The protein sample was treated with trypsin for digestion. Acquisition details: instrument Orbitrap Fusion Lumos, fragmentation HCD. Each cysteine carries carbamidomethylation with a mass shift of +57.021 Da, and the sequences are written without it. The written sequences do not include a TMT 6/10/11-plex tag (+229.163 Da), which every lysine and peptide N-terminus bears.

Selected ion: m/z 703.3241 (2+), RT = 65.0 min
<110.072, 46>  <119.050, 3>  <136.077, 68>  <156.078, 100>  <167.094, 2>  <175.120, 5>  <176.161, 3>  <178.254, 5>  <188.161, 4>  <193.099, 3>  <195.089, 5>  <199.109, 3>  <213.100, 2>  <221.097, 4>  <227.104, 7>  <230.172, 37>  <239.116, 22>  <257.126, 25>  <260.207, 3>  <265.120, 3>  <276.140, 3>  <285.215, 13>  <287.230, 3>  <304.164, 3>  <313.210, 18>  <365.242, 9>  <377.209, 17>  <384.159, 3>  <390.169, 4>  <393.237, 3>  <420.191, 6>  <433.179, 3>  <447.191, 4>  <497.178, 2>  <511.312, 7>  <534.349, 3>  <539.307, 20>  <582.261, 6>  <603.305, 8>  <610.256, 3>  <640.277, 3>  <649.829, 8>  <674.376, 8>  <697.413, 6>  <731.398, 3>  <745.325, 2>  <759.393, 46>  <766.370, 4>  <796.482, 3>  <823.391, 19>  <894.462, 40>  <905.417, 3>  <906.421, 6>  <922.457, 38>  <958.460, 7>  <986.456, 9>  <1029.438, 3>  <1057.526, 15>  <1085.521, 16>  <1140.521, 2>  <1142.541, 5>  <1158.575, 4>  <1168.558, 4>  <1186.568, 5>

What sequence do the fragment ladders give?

Precursor neutral mass is 1404.634 Da (m/z 703.3241, charge state 2+).

In the y series, reading runs from the C-terminus and begins at water plus a proton (19.018):
y1 156.078: +137.060 = H
y2 257.126: +101.048 = T
y3 420.191: +163.065 = Y
y5 640.277: +220.086 = maybe G + Y; order not shown
y 1029.438: +389.161 = a gap of unknown composition
From the last y ion to the intact peptide (MH+): 376.20 = M(+15.99) with the terminal +229.16

In the b series, reading runs from the N-terminus and begins at a proton (1.007):
b1 377.209: +376.202 = M(+15.99) with the terminal +229.16
b3 603.305: +226.096 = maybe E + P; order not shown
b4 766.370: +163.065 = Y
b5 823.391: +57.021 = G
b6 986.456: +163.065 = Y
End of the b ladder to MH+ - H2O: 401.17 = a gap of unknown composition

Result: M[Oxidation]<226.096>YGYYTH, incomplete where a mass is shown.

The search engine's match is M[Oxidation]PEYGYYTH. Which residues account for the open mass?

PE accounts for the 226.096 gap (calc. 226.095).
The peptide's calculated mass is 1404.622 Da.

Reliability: near certain
Fragment matches:
mz,ion
156.078,y1
257.126,y2
420.191,y3
640.277,y5
1029.438,y8
377.209,b1
603.305,b3
766.370,b4
823.391,b5
986.456,b6
239.116,y2-H2O
539.307,b3-CH4SO
759.393,b5-CH4SO
922.457,b6-CH4SO
1085.521,b7-CH4SO
1186.568,b8-CH4SO
958.460,a6
199.109,int(PE-CO)
227.104,int(PE)
265.120,int(YT)
384.159,int(YGY)
390.169,int(PEY)
447.191,int(PEYG)
610.256,int(PEYGY)
110.072,imm. H
136.077,imm. Y
230.172,intact tag